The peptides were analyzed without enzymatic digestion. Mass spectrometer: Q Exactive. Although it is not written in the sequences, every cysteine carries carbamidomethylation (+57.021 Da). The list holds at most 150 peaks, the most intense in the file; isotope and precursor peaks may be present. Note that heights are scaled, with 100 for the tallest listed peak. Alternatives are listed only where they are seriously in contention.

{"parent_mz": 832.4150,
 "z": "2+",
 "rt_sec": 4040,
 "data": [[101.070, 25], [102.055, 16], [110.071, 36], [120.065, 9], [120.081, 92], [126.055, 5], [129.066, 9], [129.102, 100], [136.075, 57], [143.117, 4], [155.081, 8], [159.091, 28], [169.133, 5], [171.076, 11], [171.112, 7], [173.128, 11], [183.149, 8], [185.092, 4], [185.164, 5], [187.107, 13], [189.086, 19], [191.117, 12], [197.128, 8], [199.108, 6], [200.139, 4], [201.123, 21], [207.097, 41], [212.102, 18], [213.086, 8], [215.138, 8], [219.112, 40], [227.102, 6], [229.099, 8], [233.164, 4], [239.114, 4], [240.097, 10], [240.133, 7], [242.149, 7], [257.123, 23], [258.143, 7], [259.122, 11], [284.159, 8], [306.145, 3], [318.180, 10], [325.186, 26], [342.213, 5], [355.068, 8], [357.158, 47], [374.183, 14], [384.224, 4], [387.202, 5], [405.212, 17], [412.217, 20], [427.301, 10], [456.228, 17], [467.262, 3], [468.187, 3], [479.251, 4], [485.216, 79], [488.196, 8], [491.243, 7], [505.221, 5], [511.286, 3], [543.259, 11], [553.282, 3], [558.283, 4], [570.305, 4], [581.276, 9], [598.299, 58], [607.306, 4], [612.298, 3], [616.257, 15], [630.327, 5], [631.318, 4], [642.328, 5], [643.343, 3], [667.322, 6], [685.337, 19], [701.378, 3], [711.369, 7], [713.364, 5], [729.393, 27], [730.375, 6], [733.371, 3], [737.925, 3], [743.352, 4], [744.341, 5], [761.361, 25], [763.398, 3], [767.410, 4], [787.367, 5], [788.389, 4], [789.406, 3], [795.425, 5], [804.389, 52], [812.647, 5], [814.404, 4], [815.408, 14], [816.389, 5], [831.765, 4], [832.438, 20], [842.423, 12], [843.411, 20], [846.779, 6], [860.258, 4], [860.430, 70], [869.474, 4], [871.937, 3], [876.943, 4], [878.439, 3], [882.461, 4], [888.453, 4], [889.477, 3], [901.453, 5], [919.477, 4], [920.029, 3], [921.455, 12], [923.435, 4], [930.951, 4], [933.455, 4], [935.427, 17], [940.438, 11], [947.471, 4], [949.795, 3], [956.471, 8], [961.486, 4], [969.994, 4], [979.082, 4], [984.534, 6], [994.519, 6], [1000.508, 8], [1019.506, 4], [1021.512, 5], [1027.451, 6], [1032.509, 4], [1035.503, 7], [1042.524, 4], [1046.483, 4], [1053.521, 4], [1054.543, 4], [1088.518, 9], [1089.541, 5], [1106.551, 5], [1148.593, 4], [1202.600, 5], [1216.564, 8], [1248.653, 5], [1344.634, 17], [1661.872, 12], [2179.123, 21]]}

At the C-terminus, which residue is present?
It is threonine (T).

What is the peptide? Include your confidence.
FAVSPNLMPMQQIST (99%)

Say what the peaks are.
101.070 imm Q
102.055 y1-H2O
120.065 y1
120.081 imm F
189.086 y2-H2O
191.117 a2
207.097 y2
219.112 b2
240.133 int AVS-H2O
258.143 int AVS
284.159 int VSP
318.180 b3
325.186 int PNL
357.158 int PMQ
387.202 b4-H2O
405.212 b4
412.217 int SPNL
456.228 int PNLM
485.216 int PMQQ
488.196 int MPMQ
553.282 int PNLMP
558.283 y5-H2O
598.299 b6-H2O
729.393 b7
787.367 y7-NH3
804.389 y7
832.438 a8
842.423 b8-H2O
843.411 b8-NH3
860.430 b8
935.427 y8
1088.518 b10
1344.634 b12

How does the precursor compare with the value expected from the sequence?
From the calculated m/z, 832.4128, an error of +2.7 ppm follows.